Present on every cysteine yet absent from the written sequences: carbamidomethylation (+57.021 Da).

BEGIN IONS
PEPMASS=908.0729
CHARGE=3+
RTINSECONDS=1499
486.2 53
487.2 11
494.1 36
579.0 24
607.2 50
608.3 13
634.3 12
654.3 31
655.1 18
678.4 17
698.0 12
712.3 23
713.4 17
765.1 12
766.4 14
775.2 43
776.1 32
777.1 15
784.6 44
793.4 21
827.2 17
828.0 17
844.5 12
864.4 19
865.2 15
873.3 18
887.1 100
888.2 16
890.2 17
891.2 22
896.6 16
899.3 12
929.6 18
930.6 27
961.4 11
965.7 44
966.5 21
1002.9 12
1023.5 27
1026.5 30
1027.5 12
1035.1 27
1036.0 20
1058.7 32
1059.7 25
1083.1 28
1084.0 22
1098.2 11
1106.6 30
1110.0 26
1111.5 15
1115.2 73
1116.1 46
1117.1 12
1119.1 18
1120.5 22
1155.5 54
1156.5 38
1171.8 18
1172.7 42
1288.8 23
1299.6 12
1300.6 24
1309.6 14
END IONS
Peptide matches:
1. GADHLLADAYSGHDGSPEM(ox)QPAPQNK (confident, 99%)
Modified residues: oxidation on M19 | Theoretical neutral mass: 2721.2089 Da | Precursor error: -4.4 ppm | Explained intensity: 42% | Source protein: NMDA receptor synaptonuclear signaling and neuronal migration factor (NSMF, Q6X4W1) | Protein positions: 43-68 | Precursor neutral mass: 2721.197 Da | Residues the ladder does not order: G1-D3, Y10-D14, G15-S16, P17-Q20, P21-A22, P23-K26
Annotation:
mz,ion
486.2,y4
487.2,y4 13C
494.1,b5
607.2,b6
608.3,b6 13C
654.3,y6
678.4,b7
712.3,b14^2
784.6,b16^2
793.4,b8
827.2,y23^3
864.4,b9
965.7,y18^2
1035.1,b20^2
1058.7,y20^2
1115.2,y21^2
1119.1,b22^2
1155.5,y10
1156.5,y10 13C
1171.8,y22^2
1288.8,b25^2 or y24-18^2
1299.6,y12

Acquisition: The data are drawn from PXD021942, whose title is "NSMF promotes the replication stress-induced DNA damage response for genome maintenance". The origin of the sample is Homo sapiens. Conditions of this sample: strain: HEK293T; material: cell lysate; extract: FLAG-M2 immunoprecipitation, in-gel digest. Proteolysis: trypsin. The fragmentation method was CID, and the measurements were made on Orbitrap Fusion Lumos. The fragment scans are low resolution (about ±0.5 m/z).